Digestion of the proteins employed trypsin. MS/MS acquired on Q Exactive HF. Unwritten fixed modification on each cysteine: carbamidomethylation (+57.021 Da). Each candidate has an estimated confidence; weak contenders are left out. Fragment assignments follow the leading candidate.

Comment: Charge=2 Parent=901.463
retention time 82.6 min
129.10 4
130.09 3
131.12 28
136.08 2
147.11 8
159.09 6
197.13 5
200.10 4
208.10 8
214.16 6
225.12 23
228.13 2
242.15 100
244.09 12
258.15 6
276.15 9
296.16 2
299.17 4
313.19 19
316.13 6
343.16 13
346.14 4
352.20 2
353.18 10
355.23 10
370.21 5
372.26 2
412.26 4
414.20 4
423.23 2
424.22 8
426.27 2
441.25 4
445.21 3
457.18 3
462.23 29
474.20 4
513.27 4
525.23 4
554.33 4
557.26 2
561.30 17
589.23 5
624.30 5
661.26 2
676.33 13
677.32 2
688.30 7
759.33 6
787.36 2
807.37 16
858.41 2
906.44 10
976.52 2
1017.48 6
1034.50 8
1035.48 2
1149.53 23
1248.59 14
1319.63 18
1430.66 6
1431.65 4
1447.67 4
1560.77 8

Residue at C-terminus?
Lysine (K).

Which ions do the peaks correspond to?
- y1 +K, 147.11
- y2 +E, 276.15
- y3 +W, 462.23
- y4 +V, 561.30
- y5 +D, 676.33
- y6 +M, 807.37
- y7 +V, 906.44
- y8 +Q, 1034.50
- y9 +D, 1149.53
- y10 +V, 1248.59
- y11 +A, 1319.63
- y13 +LQ, 1560.77
- b2 +LQ, 242.15
- b3 +L, 355.23
- b5 +QA, 554.33
- y1-H2O, 129.10
- y1-NH3, 130.09
- y2-H2O, 258.15
- y3-NH3, 445.21
- y12-NH3, 1430.66
- b2-NH3, 225.12
- a2, 214.16
- int. QA, 200.10
- int. QV, 228.13
- int. DQ, 244.09
- int. QAV, 299.17
- int. LQA, 313.19
- int. WE, 316.13
- int. VDQ, 343.16
- int. VMD, 346.14
- int. QLQ, 370.21
- int. LQAV, 412.26
- int. QAVD, 414.20
- int. QLQA, 441.25
- int. DQVM, 474.20
- imm W, 159.09

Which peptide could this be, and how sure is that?
LQLQAVDQVMDVWEK, probability 99%

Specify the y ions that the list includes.
y1, y2, y3, y4, y5, y6, y7, y8, y9, y10, y11 and y13.

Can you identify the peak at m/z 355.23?
The ion b3 gives the peak at m/z 355.23; it corresponds to the first 3 residues (LQL), charge 1+.